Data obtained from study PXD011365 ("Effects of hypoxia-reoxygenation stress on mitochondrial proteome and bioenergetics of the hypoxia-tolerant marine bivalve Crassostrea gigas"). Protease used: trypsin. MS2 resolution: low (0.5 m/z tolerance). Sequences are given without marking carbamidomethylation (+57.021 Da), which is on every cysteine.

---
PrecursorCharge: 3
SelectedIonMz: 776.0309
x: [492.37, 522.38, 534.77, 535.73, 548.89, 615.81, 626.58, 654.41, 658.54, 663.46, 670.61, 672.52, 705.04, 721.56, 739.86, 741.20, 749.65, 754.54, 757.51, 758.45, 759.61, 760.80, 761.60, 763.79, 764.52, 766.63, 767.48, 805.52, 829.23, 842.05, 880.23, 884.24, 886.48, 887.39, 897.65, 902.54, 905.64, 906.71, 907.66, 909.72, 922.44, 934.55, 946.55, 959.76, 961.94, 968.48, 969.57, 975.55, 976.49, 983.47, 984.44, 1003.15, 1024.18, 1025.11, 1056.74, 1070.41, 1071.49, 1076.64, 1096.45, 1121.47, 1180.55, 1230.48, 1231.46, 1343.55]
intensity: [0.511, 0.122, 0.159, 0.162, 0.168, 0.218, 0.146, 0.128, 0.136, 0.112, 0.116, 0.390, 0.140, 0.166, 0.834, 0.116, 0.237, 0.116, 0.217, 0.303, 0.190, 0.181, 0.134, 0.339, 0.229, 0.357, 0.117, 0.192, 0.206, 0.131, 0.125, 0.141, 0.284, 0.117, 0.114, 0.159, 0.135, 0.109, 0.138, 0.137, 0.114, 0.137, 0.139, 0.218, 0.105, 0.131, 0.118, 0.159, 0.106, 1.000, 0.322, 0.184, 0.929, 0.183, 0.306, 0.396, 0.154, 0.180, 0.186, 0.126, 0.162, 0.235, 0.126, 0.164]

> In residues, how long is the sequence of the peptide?
20 residues long.

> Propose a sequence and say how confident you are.
STEHVLGCVLCSPGCFSLFR
Match confidence: 99%

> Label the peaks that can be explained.
y4: 522.38
y7: 886.48
y8: 983.47
y9: 1070.41
y9(2+): 535.73
y10: 1230.48
y10(2+): 615.81
b8: 884.24
b10: 1096.45
b10(2+): 548.89
b17(2+): 946.55
b18(2+): 1003.15
b19(2+): 1076.64
b9(2+) or y8(2+): 492.37
y11(2+) or b12(2+): 672.52
b15(2+) or y6: 829.23
y11 or b12: 1343.55
y7 13C: 887.39
y8 13C: 984.44
y9 13C: 1071.49
y10 13C: 1231.46

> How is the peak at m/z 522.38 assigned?
It is y4 at m/z 522.38: the last 4 residues (SLFR), charge 1+.

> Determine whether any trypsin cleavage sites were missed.
None.

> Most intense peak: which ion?
The identity of the m/z 983.47 peak is y8: the last 8 residues (PGCFSLFR), charge 1+.